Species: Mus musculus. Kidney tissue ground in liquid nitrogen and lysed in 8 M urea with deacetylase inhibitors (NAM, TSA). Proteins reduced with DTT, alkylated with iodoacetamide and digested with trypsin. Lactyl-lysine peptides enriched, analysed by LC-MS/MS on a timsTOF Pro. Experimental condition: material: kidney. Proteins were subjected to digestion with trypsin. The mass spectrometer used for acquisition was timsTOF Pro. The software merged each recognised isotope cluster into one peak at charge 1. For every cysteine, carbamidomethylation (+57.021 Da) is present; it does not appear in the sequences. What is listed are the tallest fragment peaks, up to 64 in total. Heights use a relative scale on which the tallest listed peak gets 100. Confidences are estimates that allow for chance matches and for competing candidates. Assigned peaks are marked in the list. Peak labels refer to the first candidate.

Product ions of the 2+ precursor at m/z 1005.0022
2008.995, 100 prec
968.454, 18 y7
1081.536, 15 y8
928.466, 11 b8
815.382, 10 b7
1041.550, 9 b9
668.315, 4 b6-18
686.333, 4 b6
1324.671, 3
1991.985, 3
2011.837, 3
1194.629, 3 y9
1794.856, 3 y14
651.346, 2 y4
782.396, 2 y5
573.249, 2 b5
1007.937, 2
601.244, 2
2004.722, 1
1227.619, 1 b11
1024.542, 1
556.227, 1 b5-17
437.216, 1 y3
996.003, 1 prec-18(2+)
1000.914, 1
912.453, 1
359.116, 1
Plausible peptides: {"TLNDELEIIEGMK[+86.0368]FDR": "90%"}
Formula: C87H141N21O31S | Calculated mass: 2007.9823 Da | Error: +3.8 ppm | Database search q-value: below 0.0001 | Protein's organism: Mus musculus | Precursor neutral mass: 2007.990 Da | Stretches of unproven order: T1-L2, N3-E5, E10-G11, F14-R16